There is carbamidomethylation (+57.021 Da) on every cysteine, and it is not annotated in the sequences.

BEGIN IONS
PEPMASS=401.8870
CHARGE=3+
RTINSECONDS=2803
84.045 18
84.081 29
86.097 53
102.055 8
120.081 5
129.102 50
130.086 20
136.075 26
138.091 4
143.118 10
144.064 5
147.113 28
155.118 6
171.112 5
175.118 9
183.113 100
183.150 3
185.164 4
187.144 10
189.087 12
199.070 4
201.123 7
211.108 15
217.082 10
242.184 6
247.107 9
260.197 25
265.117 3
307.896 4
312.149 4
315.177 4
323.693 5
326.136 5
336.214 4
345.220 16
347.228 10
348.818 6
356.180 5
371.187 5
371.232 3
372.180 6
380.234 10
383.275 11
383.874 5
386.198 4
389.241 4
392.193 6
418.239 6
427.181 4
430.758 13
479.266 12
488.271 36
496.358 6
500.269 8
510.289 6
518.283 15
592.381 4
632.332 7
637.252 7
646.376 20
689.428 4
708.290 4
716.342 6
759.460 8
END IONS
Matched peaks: 84.045 (immonium E-H2O), 84.081 (immonium K-NH3), 86.097 (immonium L/I), 102.055 (a(1)), 129.102 (y(1)-H2O), 130.086 (y(1)-NH3), 147.113 (y(1)), 201.123 (a(2)), 211.108 (b(2)-H2O), 242.184 (y(2)-H2O), 260.197 (y(2)), 315.177 (y(5)-NH3²⁺), 323.693 (y(5)²⁺), 326.136 (b(3)-H2O), 371.232 (y(3)-H2O), 380.234 (y(6)²⁺), 389.241 (y(3)), 427.181 (b(4)-H2O), 430.758 (y(7)²⁺), 479.266 (y(8)-H2O²⁺), 488.271 (y(8)²⁺), 500.269 (y(4)-H2O), 518.283 (y(4)), 646.376 (y(5)), 759.460 (y(6))
Matches:
1. EVDTLKEELK (confidence 99%)
Molecular formula: C52H90N12O20; Theoretical neutral mass: 1202.6394 Da; Bond coverage: 8 of 9; From protein: DNA-directed RNA polymerase subunit beta' (rpoC, A0ABM5M3F4); Order not fixed by the main ion series: E1-V2

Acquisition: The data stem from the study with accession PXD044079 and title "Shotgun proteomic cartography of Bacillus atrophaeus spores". Source organism: Bacillus atrophaeus ATCC 9372. Sample conditions: strain: ATCC 9372; material: spores; extract: SDS-PAGE single band, trypsin digest. Peptides were produced with trypsin as the protease. MS instrument: Q Exactive HF.